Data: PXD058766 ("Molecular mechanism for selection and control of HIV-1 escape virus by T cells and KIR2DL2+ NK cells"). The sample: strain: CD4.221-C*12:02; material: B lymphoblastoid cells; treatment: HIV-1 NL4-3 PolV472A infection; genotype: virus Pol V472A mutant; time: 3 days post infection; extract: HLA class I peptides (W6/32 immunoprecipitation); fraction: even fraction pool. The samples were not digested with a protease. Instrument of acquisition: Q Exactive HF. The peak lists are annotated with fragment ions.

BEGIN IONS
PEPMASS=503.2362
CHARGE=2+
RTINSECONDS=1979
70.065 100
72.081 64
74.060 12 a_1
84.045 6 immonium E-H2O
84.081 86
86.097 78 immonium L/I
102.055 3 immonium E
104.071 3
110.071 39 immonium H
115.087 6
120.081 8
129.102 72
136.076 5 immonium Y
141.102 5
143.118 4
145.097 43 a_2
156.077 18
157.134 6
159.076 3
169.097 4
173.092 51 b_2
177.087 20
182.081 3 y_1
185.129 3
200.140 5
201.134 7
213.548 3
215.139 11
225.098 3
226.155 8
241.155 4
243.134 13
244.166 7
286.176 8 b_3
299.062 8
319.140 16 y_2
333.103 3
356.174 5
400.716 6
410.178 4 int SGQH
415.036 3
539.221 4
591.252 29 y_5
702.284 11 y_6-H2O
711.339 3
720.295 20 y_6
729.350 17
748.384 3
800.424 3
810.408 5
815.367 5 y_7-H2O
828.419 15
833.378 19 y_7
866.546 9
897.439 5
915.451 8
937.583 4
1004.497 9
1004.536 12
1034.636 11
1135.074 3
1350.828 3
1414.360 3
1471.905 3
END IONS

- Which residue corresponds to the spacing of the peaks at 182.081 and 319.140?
  Delta = 137.059; match: histidine (H) (residue mass 137.059).

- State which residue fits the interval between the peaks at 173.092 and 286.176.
  That is a gap of 113.084, so it matches leucine or isoleucine (L/I) (residue mass 113.084).

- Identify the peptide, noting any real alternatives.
  TAIESGQHY
Assignment confidence: 0.99

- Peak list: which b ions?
  b2 and b3.

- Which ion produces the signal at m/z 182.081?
  The identity of the m/z 182.081 peak is y_1: the last residue (Y), charge 1+.